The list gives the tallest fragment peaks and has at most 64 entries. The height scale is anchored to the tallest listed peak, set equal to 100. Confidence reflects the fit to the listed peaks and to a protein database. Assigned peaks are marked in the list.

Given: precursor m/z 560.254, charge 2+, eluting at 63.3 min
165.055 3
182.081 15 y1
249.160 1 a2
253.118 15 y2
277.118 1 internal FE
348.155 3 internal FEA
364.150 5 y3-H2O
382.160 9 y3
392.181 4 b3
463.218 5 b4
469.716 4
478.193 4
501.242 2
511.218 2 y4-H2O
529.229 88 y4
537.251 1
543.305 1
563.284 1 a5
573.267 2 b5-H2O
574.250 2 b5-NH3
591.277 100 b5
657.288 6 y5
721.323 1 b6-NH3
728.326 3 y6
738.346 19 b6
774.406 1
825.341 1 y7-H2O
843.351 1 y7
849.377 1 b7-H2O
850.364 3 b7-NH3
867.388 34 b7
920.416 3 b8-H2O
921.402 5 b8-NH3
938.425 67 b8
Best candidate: YIDAQFEAY
How sure: 99%
Other contenders: none
Backbone bonds with an ion: 7 of 8
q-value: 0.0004
Observed mass: 1118.493 Da
Order not fixed by the main ion series: Y1-I2

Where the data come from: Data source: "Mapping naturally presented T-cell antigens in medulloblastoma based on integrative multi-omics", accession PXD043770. The sample comes from Homo sapiens. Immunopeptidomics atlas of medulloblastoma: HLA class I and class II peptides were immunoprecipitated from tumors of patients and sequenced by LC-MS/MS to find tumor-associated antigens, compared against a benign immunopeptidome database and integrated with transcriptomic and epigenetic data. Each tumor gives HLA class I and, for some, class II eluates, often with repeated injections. Conditions of this sample: material: brain tumor tissue; clinical group: medulloblastoma; extract: HLA class I immunoprecipitation (W6/32). Which protease was used? None; the peptides were measured undigested. Fragment spectra were generated by CID and measured on Orbitrap Fusion Lumos.